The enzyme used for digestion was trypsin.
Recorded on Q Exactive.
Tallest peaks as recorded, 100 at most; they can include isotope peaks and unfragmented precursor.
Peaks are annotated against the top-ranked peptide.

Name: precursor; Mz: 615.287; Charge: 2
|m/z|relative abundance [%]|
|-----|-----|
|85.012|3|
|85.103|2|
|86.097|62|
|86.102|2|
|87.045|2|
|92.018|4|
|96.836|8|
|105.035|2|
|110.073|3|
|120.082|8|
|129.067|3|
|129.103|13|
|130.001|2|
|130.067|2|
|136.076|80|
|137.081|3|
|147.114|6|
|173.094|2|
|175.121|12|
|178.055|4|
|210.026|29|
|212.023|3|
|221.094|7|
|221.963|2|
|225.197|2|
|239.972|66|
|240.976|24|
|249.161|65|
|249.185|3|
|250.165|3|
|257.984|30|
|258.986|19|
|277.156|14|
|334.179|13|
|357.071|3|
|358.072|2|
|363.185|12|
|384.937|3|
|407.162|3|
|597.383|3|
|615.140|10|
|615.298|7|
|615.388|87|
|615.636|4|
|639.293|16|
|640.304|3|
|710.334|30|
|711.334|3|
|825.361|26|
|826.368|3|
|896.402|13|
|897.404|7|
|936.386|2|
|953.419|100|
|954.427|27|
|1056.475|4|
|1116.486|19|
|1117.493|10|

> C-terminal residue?
Arginine, symbol R.

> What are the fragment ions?
175.121 y1 +R; 363.185 y3 +GM; 639.293 y5 +FE; 710.334 y6 +A; 825.361 y7 +D; 896.402 y8 +A; 953.419 y9 +G; 1116.486 y10 +Y; 277.156 b2 +LY; 334.179 b3 +G; 936.386 y9-NH3; 249.161 a2; 129.067 int. GA; 221.094 int. YG; 407.162 int. YGAD; 86.097 imm. L/I; 120.082 imm. F; 136.076 imm. Y; 137.081 imm. Y 13C; 250.165 a2 13C; 711.334 y6 13C; 826.368 y7 13C; 897.404 y8 13C; 954.427 y9 13C; 1117.493 y10 13C

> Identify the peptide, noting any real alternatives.
LYGADAFEGMR (almost certain, 99%)